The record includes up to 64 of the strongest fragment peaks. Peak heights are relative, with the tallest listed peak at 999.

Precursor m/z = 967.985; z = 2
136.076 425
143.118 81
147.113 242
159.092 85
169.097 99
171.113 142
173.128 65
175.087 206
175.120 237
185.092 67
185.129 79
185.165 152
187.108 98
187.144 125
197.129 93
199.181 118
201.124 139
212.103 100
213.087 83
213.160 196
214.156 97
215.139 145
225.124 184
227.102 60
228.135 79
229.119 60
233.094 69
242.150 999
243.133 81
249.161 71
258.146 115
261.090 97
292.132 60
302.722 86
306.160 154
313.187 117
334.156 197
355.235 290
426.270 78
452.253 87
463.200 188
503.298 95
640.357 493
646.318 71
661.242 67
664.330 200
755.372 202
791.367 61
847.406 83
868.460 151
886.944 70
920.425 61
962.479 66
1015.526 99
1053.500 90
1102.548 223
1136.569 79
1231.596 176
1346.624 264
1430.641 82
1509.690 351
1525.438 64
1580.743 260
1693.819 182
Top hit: LQLAYDESFLDHTNLR (prob. 0.99)
PTMs: none; Molecular formula: C86H131N23O28; Theoretical neutral mass: 1933.9534 Da; Cleavages seen: 12 of 15; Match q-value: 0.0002; Residues whose order the peaks leave open: L1-Q2, T13-L15
Assigned peaks:
175.120,y1
503.298,y4
640.357,y5
755.372,y6
868.460,y7
1015.526,y8
1102.548,y9
1231.596,y10
1346.624,y11
1509.690,y12
1580.743,y13
1693.819,y14
847.406,y14++
242.150,b2
355.235,b3
426.270,b4
920.425,b8
225.124,b2-NH3
214.156,a2
185.129,int(LA)
201.124,int(LD-CO)
228.135,int(NL)
229.119,int(LD)
313.187,int(QLA)
136.076,imm. Y

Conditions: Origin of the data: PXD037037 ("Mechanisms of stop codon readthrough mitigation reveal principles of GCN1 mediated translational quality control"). The study covers Caenorhabditis elegans and Homo sapiens. Peptides were generated by digestion with trypsin. Instrument and fragmentation method: Q Exactive HF, HCD.